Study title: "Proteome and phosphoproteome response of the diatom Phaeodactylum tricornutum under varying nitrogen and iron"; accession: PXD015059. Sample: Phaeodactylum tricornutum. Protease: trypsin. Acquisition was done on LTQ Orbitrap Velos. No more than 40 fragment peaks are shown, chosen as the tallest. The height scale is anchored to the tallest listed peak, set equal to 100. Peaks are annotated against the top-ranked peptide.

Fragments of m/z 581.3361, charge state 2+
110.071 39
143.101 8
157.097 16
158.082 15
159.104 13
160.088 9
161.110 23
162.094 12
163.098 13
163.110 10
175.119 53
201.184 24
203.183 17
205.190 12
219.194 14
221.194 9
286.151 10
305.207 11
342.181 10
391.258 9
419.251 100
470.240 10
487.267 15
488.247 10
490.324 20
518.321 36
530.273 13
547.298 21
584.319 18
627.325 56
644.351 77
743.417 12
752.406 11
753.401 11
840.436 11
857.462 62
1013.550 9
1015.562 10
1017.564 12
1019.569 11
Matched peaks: 175.119 (y1) | 547.298 (y4) | 644.351 (y5) | 743.417 (y6) | 419.251 (b1) | 518.321 (b2) | 286.151 (y2-NH3) | 530.273 (y4-NH3) | 627.325 (y5-NH3) | 391.258 (a1) | 490.324 (a2) | 342.181 (internal-PPF) | 470.240 (internal-PPFQ)
First choice: [iTRAQ8plex]-NVPPFQR (95%)
Mods: an iTRAQ 8-plex tag on the N-terminus
Chemical formula: C46[13C]7H84N15[15N]O13
Share of listed intensity explained: 50%
Backbone bonds with an ion: 4 of 6
Measured neutral mass: 1160.658 Da
Stretches of unproven order: P4-Q6